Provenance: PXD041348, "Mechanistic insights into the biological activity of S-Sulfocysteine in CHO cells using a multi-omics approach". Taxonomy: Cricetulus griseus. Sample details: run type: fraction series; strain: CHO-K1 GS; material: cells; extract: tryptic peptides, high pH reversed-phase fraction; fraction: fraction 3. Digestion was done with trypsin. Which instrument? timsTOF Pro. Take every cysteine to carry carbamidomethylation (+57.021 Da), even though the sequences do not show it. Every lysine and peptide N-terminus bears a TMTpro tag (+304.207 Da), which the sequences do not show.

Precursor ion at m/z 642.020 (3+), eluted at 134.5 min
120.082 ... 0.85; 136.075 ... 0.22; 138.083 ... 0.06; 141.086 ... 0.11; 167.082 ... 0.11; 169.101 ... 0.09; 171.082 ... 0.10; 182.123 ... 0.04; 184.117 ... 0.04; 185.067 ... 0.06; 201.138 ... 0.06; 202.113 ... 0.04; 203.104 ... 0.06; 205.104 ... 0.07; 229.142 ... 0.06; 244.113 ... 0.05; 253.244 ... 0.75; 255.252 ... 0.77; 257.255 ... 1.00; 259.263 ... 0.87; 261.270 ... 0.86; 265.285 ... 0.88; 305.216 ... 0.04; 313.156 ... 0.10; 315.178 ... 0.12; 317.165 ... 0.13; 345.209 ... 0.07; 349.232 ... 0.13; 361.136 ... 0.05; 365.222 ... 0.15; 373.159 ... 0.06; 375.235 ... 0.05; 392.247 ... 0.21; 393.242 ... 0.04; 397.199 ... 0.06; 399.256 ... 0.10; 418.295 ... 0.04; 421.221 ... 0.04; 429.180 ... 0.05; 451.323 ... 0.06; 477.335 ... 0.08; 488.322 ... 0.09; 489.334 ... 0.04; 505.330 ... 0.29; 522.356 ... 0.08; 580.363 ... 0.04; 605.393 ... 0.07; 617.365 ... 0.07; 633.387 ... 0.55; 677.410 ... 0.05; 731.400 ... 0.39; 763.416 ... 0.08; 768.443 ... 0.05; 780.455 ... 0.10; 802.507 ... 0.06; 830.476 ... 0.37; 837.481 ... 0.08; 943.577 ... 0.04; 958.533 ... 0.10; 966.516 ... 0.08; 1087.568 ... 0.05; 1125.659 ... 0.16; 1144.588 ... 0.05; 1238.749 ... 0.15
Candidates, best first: {"SLQFGEQVNEILSR": 0.99}
Modifications: only the fixed ones; Molecular formula: C78[13C]7H139N21[15N]2O27; Theoretical neutral mass: 1923.0386 Da; Intensity explained: 31%; Backbone bonds with an ion: 11 of 13; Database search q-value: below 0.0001
Annotated peaks:
375.235  y3
488.322  y4
617.365  y5
731.400  y6
830.476  y7
958.533  y8
1087.568  y9
1144.588  y10
392.247  b1
505.330  b2
633.387  b3
780.455  b4
837.481  b5
966.516  b6
763.416  b4-NH3
477.335  a2
605.393  a3
120.082  Imm-F
305.216  cleaved tag